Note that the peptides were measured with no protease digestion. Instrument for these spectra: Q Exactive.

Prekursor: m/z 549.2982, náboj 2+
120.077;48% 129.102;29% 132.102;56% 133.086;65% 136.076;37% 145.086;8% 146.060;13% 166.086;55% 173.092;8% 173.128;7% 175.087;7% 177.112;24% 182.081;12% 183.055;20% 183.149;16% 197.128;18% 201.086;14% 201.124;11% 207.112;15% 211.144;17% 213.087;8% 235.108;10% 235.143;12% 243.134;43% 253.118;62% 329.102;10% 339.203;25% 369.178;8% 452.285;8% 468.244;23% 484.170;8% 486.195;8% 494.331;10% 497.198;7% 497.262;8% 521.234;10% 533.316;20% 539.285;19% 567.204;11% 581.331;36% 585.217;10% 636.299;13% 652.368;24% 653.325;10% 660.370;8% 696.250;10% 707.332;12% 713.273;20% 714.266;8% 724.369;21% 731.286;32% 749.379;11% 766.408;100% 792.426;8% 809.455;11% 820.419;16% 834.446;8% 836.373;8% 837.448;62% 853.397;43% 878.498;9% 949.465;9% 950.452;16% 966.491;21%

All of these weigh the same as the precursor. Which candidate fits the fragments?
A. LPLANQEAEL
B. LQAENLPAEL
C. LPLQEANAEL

C
The counts of b and y ions that match are 5 for A, 4 for B and 8 for C.

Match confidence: near certain
Fragment ions: 132.102 [y1], 183.149 [a2], 211.144 [b2], 243.134 [y2-H2O], 339.203 [internal-PLQ], 452.285 [b4], 468.244 [internal-PLQE], 539.285 [internal-PLQEA], 581.331 [b5], 652.368 [b6], 653.325 [internal-PLQEAN], 749.379 [b7-NH3], 766.408 [b7], 809.455 [a8], 820.419 [b8-NH3], 837.448 [b8], 949.465 [b9-NH3], 966.491 [b9]